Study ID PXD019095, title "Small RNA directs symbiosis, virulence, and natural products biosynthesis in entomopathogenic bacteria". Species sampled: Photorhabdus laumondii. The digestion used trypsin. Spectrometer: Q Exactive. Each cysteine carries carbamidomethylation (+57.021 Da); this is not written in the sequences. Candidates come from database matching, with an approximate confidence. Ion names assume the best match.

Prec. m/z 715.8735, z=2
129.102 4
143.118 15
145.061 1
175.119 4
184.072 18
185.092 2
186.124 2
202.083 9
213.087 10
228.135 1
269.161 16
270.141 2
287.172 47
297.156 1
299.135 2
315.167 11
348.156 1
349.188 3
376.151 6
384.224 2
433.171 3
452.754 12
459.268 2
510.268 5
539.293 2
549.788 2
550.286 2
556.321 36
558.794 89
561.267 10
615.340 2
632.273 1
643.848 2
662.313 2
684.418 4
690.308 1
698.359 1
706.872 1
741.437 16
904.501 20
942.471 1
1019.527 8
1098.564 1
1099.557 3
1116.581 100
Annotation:
175.12 → y1+
459.27 → y4+
556.32 → y5+
684.42 → y6+
741.44 → y7+
904.50 → y8+
452.75 → y8++
1019.53 → y9+
510.27 → y9++
1116.58 → y10+
558.79 → y10++
615.34 → y11++
643.85 → y12++
145.06 → b2+
202.08 → b3+
315.17 → b4+
690.31 → b7+
539.29 → y5-NH3+
1098.56 → y10-H2O+
1099.56 → y10-NH3+
549.79 → y10-H2O++
550.29 → y10-NH3++
184.07 → b3-H2O+
297.16 → b4-H2O+
287.17 → a4+
662.31 → a7+
706.87 → precursor-H2O++
185.09 → internal-PD-CO
186.12 → internal-GK
213.09 → internal-PD
228.14 → internal-NI
349.19 → internal-YGK
376.15 → internal-PDY
433.17 → internal-PDYG
561.27 → internal-PDYGK
Putative peptide: GSGIPDYGKPGNIR (high)
Molecular formula: C62H99N19O20
Monoisotopic mass: 1429.7314 Da
Precursor mass error: +0.7 ppm
Share of listed intensity explained: 91%
Bonds covered: 10 of 13
Protein match: Outer membrane protein assembly factor BamA (bamA, Q7N8N9)
Taxon: Photorhabdus laumondii
Precursor neutral mass: 1429.732 Da